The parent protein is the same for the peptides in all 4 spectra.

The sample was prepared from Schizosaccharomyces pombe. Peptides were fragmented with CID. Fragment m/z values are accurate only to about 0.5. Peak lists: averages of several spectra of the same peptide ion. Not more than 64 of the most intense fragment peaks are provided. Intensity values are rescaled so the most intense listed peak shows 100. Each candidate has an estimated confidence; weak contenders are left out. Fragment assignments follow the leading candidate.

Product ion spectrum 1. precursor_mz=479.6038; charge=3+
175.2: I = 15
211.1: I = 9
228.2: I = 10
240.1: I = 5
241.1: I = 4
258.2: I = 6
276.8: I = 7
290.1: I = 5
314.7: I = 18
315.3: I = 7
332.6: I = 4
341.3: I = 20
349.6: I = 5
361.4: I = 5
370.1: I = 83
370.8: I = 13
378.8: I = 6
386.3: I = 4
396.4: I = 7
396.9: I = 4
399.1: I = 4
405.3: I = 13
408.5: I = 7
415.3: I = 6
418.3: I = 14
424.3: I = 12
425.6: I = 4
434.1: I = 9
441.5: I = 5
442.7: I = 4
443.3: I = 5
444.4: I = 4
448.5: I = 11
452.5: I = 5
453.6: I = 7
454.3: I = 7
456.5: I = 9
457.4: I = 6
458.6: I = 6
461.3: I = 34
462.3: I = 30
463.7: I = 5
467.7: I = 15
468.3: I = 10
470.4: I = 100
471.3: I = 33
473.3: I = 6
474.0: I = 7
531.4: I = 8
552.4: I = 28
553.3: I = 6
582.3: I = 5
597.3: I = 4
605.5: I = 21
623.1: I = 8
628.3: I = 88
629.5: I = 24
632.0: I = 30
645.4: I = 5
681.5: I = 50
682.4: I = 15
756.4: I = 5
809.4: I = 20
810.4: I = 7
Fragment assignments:
y1 +R	175.2
y2 +D	290.1
y3 +K	418.3
y4 +I	531.4
y5 +P	628.3
y5^2+	314.7
y6 +Q	756.4
y6^2+	378.8
y7^2+ +E	443.3
y10^2+ +PVQ	605.5
b2 +AR	228.2
b4 +PV	424.3
b5 +Q	552.4
b6 +E	681.5
b6^2+	341.3
b7 +Q	809.4
b7^2+	405.3
b11^2+	632.0
b2-17	211.1
b5 isotope	553.3
b6 isotope	682.4
b7 isotope	810.4
Assignment: ARPVQEQPIKDR, 99%

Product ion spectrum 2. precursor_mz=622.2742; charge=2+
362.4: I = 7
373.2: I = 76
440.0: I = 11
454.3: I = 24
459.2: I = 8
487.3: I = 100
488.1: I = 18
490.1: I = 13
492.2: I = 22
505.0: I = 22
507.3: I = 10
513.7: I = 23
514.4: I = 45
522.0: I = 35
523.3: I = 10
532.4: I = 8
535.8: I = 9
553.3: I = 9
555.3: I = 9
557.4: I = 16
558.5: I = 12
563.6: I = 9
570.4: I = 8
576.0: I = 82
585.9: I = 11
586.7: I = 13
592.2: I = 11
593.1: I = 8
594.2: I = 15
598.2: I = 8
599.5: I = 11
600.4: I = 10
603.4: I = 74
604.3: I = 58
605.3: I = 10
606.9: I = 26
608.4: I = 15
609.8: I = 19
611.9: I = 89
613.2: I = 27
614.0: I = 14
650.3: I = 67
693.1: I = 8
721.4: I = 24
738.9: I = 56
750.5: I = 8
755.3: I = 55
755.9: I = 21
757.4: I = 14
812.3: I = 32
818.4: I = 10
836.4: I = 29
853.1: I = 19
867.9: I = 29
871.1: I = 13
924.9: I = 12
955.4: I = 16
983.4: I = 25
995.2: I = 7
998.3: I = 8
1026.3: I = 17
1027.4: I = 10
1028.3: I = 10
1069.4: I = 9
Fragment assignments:
y3 +PTR	373.2
y4 +N	487.3
y5 +Y	650.3
y6 +A	721.4
y7 +D	836.4
y8 +F	983.4
y8^2+	492.2
b4	523.3
b5 +A	594.2
b6 +Y	757.4
b9 +NPT	1069.4
y7-18	818.4
p-18^2+	613.2
y4 isotope	488.1
Assignment: EMFDAYNPTR, 99%

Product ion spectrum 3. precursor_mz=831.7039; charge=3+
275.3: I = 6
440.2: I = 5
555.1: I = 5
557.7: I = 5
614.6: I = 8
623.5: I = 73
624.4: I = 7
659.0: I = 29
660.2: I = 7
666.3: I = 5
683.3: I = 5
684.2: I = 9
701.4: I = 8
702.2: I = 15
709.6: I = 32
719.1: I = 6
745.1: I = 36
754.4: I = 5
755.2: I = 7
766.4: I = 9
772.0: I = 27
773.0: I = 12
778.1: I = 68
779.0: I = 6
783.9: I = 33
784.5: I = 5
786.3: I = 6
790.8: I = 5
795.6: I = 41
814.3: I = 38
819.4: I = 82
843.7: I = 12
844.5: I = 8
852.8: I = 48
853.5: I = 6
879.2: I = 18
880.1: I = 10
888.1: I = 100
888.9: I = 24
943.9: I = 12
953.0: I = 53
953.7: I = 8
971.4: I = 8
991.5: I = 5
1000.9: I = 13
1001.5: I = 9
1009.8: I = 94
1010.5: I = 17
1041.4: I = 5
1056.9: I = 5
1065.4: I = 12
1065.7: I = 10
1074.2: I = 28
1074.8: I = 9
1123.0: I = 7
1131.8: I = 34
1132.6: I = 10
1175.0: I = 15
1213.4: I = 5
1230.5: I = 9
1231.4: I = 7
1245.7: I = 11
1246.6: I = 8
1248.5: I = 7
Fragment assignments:
y2 +KK	275.3
y12	1245.7
y12^2+	623.5
y13^2+ +A	659.0
y14^2+ +T	709.6
y15^2+ +A	745.1
y16^2+ +T	795.6
y17^2+ +N	852.8
y18^2+ +A	888.1
y20^2+ +NE	1009.8
y21^2+ +E	1074.2
y22^2+ +D	1131.8
y23^2+ +S	1175.0
y23^3+	783.9
b7	719.1
b13	1248.5
b7-17	702.2
b13-18	1230.5
b13-18 isotope	1231.4
y12 isotope	1246.6
Assignment: GSSDENEANTATAPSSNEANGVDKK, 99%

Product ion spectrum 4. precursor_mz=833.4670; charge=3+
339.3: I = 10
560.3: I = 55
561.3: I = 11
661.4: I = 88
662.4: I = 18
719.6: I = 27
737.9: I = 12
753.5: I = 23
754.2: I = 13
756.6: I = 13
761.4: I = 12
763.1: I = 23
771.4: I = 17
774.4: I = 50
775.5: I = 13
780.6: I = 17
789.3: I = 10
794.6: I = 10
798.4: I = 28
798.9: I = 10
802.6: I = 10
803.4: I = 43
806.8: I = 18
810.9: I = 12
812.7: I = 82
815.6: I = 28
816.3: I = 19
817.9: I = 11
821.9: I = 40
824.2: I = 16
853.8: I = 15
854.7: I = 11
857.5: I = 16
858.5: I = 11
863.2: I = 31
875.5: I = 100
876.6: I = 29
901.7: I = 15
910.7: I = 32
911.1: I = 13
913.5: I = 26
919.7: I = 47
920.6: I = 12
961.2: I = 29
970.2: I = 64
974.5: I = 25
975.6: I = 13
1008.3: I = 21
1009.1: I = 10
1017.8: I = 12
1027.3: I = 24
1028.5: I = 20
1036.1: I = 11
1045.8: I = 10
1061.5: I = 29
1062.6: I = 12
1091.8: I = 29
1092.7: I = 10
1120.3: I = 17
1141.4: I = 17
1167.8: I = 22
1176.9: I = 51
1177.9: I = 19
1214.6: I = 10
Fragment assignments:
y5	560.3
y6 +T	661.4
y7 +L	774.4
y8 +T	875.5
y9 +V	974.5
y10 +S	1061.5
b14^2+	719.6
b15^2+ +S	763.1
b16^2+ +V	812.7
b17^2+ +T	863.2
b18^2+ +L	919.7
b19^2+ +T	970.2
b20^2+ +N	1027.3
b21^2+ +E	1091.8
b22^2+ +G	1120.3
b23^2+ +L	1176.9
y8-18	857.5
b16-18^2+	803.4
b18-18^2+	910.7
b19-18^2+	961.2
b23-18^2+	1167.8
y12-17 or y23^2+	1214.6
y5 isotope	561.3
y6 isotope	662.4
y7 isotope	775.5
y8 isotope	876.6
y9 isotope	975.6
y10 isotope	1062.6
Assignment: AKPLPPNSIYVSGLSVTLTNEGLK, 99%

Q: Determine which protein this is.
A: Single-stranded TG1-3 DNA-binding protein (tcg1, Q9HEQ9).

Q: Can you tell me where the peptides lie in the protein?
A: ARPVQEQPIKDR (125-136), GSSDENEANTATAPSSNEANGVDKK (161-185), AKPLPPNSIYVSGLSVTLTNEGLK (200-223), EMFDAYNPTR (224-233).

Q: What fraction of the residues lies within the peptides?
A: 71 of 349 residues; coverage 20%.